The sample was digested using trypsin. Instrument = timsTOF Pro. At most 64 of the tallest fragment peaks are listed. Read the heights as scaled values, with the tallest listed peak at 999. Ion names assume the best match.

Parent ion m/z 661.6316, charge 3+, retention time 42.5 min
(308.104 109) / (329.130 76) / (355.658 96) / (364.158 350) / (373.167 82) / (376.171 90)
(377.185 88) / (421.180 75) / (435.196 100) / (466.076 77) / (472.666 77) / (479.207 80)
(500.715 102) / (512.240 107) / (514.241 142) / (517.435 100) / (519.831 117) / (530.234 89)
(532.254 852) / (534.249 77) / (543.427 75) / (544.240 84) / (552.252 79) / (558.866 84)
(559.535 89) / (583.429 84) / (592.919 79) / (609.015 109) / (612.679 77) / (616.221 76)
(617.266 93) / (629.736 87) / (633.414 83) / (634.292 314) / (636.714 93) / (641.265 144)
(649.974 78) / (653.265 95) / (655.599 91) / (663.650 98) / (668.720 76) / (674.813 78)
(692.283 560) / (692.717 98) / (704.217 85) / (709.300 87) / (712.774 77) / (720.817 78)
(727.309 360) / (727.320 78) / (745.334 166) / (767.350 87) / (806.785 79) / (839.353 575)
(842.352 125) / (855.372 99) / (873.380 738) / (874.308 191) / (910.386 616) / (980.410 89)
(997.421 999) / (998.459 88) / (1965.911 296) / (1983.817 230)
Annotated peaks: 308.10 is internal-FC(cam), 364.16 is y_3, 373.17 is b_7(2+), 435.20 is y_4, 530.23 is b_5, 532.25 is y_5, 617.27 is b_6, 674.81 is y_12-H2O(2+), 692.28 is y_6, 727.32 is y_13(2+), 745.33 is b_7, 839.35 is y_7, 855.37 is b_8-H2O, 873.38 is b_8, 910.39 is y_8, 997.42 is y_9
Interpretation: GTHFSSQQISAFC(cam)PAGC(cam)K
Match probability: 0.99
Monoisotopic mass: 1981.8775 Da
Mass error: -2.3 ppm
Intensity explained: 51%
Bonds covered: 11 of 17
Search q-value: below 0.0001
Observed mass: 1981.873 Da